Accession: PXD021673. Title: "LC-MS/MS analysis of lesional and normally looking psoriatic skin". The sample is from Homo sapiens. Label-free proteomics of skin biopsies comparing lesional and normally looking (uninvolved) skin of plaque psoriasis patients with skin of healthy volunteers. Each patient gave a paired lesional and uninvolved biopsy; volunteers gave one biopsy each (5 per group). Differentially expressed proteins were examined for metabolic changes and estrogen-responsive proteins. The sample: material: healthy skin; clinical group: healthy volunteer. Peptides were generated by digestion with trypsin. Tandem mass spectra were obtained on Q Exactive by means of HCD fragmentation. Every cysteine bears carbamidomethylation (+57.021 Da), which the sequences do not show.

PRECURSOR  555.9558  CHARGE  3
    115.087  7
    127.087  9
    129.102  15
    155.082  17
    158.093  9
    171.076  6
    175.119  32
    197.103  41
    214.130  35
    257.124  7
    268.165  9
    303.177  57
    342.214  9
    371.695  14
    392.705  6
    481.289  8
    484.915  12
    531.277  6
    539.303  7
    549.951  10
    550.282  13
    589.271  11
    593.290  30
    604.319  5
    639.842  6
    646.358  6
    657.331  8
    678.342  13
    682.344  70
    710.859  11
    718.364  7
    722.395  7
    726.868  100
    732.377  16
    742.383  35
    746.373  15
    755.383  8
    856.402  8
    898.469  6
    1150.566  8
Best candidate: GRPGLP(+15.99)GAAGARGNDGAR
Est. probability: 0.40
Competing matches: none close
Ion assignments: int(PG-CO) at 127.087, int(PG) at 155.082, y1-NH3 at 158.093, int(P(+15.99)G) at 171.076, y1 at 175.119, b2-NH3 at 197.103, b2 at 214.130, int(GAAG) at 257.124, int(PGL) at 268.165, y3 at 303.177, b5 at 481.289, y16+++ at 484.915, b12++ at 539.303, parent-H2O+++ at 549.951, parent-NH3+++ at 550.282, y6 at 589.271, y13++ at 593.290, y15++ at 678.342, b15++ at 682.344, b16++ at 710.859, b8 at 722.395, y16++ at 726.868, b17++ at 746.373, y9-NH3 at 856.402